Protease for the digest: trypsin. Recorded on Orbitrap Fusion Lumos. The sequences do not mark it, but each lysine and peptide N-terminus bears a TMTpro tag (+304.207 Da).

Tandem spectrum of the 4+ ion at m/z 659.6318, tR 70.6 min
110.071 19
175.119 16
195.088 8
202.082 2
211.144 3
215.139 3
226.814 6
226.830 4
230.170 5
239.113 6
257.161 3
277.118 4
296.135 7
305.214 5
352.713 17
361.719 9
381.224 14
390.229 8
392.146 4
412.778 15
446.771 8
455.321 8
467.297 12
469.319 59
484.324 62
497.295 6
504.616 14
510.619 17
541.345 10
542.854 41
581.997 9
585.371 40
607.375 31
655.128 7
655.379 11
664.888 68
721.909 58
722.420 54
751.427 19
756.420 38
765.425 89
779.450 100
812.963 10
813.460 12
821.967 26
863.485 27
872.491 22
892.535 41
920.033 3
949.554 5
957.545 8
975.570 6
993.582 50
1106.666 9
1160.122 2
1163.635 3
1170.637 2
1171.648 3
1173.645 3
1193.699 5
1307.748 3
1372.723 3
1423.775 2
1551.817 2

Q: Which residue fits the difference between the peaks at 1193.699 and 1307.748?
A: Between the peaks lies a gap of 114.049, matching asparagine (N), for which the residue mass is 114.043.

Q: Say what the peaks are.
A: y1 (175.119) | y4 (484.324) | y5 (585.371) | y6++ (361.719) | y7 (779.450) | y7++ (390.229) | y8 (892.535) | y8++ (446.771) | y9 (993.582) | y9++ (497.295) | y10 (1106.666) | y11 (1193.699) | y12 (1307.748) | y14 (1551.817) | b2++ (412.778) | b3++ (469.319) | b4++ (542.854) | b5++ (607.375) | b6++ (664.888) | b7++ (721.909) | b8++ (765.425) | b9++ (821.967) | b10++ (872.491) | b12++ (957.545) | y2-NH3 (257.161) | y4-NH3 (467.297) | y6-H2O++ (352.713) | y7-H2O++ (381.224) | y9-H2O (975.570) | b8-H2O++ (756.420) | b9-H2O++ (812.963) | b9-NH3++ (813.460) | b10-H2O++ (863.485) | b11-H2O++ (920.033) | precursor-H2O++++ (655.128) | precursor-NH3++++ (655.379) | internal GH (195.088) | internal NS (202.082) | internal PL (211.144) | internal LT (215.139) | internal HT (239.113) | internal FE (277.118) | internal GHT (296.135) | internal FED (392.146) | imm. H (110.071) | cleaved tag (305.214)

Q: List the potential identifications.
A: SKIFEDNSLTIGHTPLVR 99%